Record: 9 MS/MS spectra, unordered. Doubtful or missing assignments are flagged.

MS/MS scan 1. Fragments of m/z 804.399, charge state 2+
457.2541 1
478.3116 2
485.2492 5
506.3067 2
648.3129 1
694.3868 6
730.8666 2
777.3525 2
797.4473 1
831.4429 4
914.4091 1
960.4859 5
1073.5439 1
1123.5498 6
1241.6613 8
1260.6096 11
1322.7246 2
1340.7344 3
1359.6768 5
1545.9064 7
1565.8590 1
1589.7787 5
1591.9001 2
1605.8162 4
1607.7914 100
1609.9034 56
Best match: FTVHYEHGFTITR, secure, 99%
Share of listed intensity explained: 62%
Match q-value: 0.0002
Organism: Mus musculus
Order taken from the database: G8-R13
Explained peaks: y6 = 694.3868; y7 = 831.4429; y8 = 960.4859; y9 = 1123.5498; y10 = 1260.6096; y11 = 1359.6768; y12++ = 730.8666; b4 = 485.2492; b5 = 648.3129; b6 = 777.3525; b7 = 914.4091; a4 = 457.2541; p = 1607.7914

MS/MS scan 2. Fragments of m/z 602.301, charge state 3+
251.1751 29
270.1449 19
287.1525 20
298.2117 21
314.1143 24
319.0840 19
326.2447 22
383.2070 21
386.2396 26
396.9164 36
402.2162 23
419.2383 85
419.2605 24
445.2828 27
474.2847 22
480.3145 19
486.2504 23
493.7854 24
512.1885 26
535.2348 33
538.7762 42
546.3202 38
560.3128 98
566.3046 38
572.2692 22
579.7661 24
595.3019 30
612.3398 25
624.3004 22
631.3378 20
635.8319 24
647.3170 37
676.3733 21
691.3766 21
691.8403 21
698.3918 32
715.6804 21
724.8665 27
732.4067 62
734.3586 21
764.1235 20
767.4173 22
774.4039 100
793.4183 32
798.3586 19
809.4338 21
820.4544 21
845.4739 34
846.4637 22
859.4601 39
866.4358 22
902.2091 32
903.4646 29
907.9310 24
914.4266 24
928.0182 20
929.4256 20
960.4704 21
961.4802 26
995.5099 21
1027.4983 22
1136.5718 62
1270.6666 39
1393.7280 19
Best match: NFC[Carbamidomethyl]IVYYFFGHIPK, uncertain, 60%; something else, uncertain, 40%
Explained peaks: y6 = 698.3918; y7 = 845.4739; y10 = 1270.6666; y10++ = 635.8319; b4 = 535.2348

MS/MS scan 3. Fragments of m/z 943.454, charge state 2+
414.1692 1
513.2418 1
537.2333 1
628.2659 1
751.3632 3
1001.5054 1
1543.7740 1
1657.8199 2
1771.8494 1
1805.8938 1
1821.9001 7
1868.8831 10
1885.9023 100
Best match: NNNAVDSGIHLTIEM[Oxidation]NK, probable, 90%
Share of listed intensity explained: 86%
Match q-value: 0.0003
Organism: Mus musculus
Order taken from the database: S7-I9, H10-L11, T12-I13, E14-K17
Explained peaks: y4 = 537.2333; y6 = 751.3632; y8 = 1001.5054; y14 = 1543.7740; y15 = 1657.8199; y16 = 1771.8494; b4 = 414.1692; b5 = 513.2418; b6 = 628.2659; p = 1885.9023

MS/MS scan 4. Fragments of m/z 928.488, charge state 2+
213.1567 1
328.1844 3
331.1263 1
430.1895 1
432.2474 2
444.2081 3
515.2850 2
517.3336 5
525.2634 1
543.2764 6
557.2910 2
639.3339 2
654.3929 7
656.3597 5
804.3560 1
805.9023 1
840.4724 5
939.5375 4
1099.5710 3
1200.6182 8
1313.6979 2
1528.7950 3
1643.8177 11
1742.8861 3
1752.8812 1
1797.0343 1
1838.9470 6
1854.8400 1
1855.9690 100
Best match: LVDSQITC[Carbamidomethyl]VWHGTLVK, secure, 99%
Share of listed intensity explained: 92%
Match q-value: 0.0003
Organism: Mus musculus
Order taken from the database: S4-Q5, G12-L14, V15-K16
Explained peaks: y5 = 517.3336; y6 = 654.3929; y7 = 840.4724; y8 = 939.5375; y9 = 1099.5710; y10 = 1200.6182; y11 = 1313.6979; y13 = 1528.7950; y14 = 1643.8177; y15 = 1742.8861; b2 = 213.1567; b3 = 328.1844; b5 = 543.2764; b6 = 656.3597; b14++ = 805.9023; b5-H2O = 525.2634; b6-NH3 = 639.3339; a5 = 515.2850; p = 1855.9690; int(DSQ) = 331.1263; int(VDSQ) = 430.1895; int(DSQI) = 444.2081

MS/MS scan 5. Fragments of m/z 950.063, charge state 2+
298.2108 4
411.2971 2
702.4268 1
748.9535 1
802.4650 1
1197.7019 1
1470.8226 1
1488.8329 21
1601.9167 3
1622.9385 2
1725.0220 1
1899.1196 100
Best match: ALLLPGHHLVTVMLSGIK, uncertain, 60%; something else, uncertain, 40%
Explained peaks: y11 = 1197.7019; y14 = 1488.8329; y15 = 1601.9167; b3 = 298.2108; b4 = 411.2971; b7 = 702.4268; y14-H2O = 1470.8226; p = 1899.1196

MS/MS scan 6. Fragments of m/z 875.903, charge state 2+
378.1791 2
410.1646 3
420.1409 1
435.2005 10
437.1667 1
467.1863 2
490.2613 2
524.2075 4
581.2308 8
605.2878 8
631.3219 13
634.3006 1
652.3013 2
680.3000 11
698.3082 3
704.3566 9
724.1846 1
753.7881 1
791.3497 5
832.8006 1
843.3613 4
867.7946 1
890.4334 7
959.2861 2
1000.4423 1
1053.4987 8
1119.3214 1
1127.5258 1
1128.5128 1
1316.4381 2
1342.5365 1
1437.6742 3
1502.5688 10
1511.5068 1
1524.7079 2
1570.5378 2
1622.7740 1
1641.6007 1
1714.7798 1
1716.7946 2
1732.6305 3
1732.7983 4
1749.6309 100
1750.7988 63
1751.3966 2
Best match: EPSGGGGGVYWVDSQQK, probable, 90%
Share of listed intensity explained: 44%
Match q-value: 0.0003
Organism: Mus musculus
Order taken from the database: E1-P2, G4-V9, S14-K17
Explained peaks: y4 = 490.2613; y5 = 605.2878; y6 = 704.3566; y7 = 890.4334; y8 = 1053.4987; y14 = 1437.6742; y15 = 1524.7079; b9 = 698.3082; b5-H2O = 410.1646; b6-H2O = 467.1863; b7-H2O = 524.2075; b8-H2O = 581.2308; b9-H2O = 680.3000; b10-H2O = 843.3613; b12-H2O = 1128.5128; p = 1750.7988

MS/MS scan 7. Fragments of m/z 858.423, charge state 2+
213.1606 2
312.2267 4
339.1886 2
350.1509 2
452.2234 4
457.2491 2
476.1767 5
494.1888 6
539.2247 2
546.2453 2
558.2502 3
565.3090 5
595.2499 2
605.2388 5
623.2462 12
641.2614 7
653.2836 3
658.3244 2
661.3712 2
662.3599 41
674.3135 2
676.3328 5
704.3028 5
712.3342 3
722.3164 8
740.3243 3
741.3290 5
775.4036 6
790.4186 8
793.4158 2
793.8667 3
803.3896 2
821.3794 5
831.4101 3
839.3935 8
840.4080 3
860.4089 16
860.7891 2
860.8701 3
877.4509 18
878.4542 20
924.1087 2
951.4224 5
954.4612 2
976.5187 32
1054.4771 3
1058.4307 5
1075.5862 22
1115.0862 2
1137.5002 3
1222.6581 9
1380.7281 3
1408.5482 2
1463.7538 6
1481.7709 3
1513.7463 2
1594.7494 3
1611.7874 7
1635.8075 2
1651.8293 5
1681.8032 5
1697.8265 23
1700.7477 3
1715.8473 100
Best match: M[Oxidation]STGTFVVSQPLNYR, secure, 99%
Share of listed intensity explained: 64%
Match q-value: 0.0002
Organism: Mus musculus
Order taken from the database: M1-S2, G4-T5, N13-R15
Explained peaks: y3 = 452.2234; y4 = 565.3090; y5 = 662.3599; y6 = 790.4186; y7 = 877.4509; y8 = 976.5187; y9 = 1075.5862; y10 = 1222.6581; y12 = 1380.7281; y13 = 1481.7709; b5 = 494.1888; b6 = 641.2614; b7 = 740.3243; b8 = 839.3935; b10 = 1054.4771; y13-H2O = 1463.7538; b5-H2O = 476.1767; b6-H2O = 623.2462; b7-CH4SO = 676.3328; b7-H2O = 722.3164; b8-H2O = 821.3794; a7 = 712.3342; p = 1715.8473

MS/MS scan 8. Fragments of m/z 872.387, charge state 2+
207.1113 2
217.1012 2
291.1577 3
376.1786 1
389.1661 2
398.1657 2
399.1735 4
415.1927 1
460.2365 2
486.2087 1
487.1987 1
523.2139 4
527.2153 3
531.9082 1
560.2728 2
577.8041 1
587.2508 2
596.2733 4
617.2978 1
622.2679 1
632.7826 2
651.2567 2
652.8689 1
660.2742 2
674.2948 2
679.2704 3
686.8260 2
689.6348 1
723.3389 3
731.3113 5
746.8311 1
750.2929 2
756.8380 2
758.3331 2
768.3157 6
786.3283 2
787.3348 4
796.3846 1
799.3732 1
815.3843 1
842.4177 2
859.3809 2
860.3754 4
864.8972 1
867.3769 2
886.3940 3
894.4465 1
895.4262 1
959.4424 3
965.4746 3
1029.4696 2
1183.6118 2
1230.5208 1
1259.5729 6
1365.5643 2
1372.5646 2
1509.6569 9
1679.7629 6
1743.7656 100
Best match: SFYSTEAVQAHM[Oxidation]NDK, secure, 99%
Share of listed intensity explained: 65%
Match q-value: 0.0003
Order taken from the database: S1-F2, T5-E6, N13-K15
Explained peaks: y3 = 376.1786; y4 = 523.2139; y5 = 660.2742; y6 = 731.3113; y7 = 859.3809; y9 = 1029.4696; y11 = 1259.5729; y13 = 1509.6569; b3 = 398.1657; b7 = 786.3283; y5-CH4SO = 596.2733; y9-CH4SO = 965.4746; y13-NH3++ = 746.8311; b2-H2O = 217.1012; b7-H2O = 768.3157; b8-H2O = 867.3769; a2 = 207.1113; a7 = 758.3331; p = 1743.7656

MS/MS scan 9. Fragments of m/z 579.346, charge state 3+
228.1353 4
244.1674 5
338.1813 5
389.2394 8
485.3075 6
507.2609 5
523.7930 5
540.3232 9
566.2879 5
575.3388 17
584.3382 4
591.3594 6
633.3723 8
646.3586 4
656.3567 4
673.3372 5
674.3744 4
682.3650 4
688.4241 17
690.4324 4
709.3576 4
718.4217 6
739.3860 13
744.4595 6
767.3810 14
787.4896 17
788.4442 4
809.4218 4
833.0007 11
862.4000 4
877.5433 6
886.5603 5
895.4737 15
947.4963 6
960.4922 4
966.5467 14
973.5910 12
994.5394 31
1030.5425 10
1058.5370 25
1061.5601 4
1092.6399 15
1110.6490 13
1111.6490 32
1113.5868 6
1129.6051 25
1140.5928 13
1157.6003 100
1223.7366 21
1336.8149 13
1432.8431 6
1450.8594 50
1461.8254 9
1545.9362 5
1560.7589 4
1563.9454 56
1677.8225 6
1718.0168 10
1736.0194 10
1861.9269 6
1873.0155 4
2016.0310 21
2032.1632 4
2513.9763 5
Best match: ATLNIIHSVVLSVLEK, secure, 99%
Share of listed intensity explained: 36%
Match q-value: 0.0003
Organism: Mus musculus
Order taken from the database: S12-V13, L14-K16
Explained peaks: y3 = 389.2394; y5 = 575.3388; y6 = 688.4241; y7 = 787.4896; y8 = 886.5603; y9 = 973.5910; y10 = 1110.6490; y11 = 1223.7366; y12 = 1336.8149; y13 = 1450.8594; y14 = 1563.9454; y15++ = 833.0007; y10-H2O = 1092.6399; y13-H2O = 1432.8431; y14-H2O = 1545.9362; p = 1736.0194; int(IHS) = 338.1813

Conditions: The specimen is from Mus musculus. Digestion of the proteins employed trypsin. The mass spectrometer was timsTOF Pro. The peak lists were processed by MaxQuant, which moves fragments of known charge to their 1+ m/z.